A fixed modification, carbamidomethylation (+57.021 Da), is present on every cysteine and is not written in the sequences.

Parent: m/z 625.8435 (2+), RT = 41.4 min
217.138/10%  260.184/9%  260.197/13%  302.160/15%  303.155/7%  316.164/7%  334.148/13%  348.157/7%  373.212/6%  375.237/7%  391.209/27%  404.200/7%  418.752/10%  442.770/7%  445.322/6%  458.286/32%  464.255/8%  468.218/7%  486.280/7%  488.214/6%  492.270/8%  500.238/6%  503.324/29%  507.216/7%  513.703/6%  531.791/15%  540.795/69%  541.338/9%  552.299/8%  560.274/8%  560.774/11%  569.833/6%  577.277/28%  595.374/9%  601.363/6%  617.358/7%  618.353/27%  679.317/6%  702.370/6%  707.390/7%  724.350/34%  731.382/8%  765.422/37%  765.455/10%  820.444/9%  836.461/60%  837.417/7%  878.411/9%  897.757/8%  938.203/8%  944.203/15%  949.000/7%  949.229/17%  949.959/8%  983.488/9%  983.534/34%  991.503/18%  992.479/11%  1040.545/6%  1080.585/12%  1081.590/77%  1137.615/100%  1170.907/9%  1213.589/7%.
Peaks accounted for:
260.197,y2+ +IK
503.324,y4+ +KD
618.353,y5+ +D
765.422,y6+ +F
836.461,y7+ +A
983.534,y8+ +F
492.270,y8++
1080.585,y9+ +P
540.795,y9++
1137.615,y10+ +G
486.280,b5+
991.503,b9+
531.791,y9-H2O++
Top hit: LGPFAFDKDIK - 99%
Mass error: +1.4 ppm; Share of listed intensity explained: 42%; Bond coverage: 8 of 10; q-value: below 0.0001; Measured neutral mass: 1249.672 Da; Residues the ladder does not order: K8-D9, I10-K11

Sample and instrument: Organism(s): Arabidopsis thaliana. The protein sample was treated with trypsin for digestion. Spectra were acquired by CID fragmentation; the instrument was timsTOF Pro.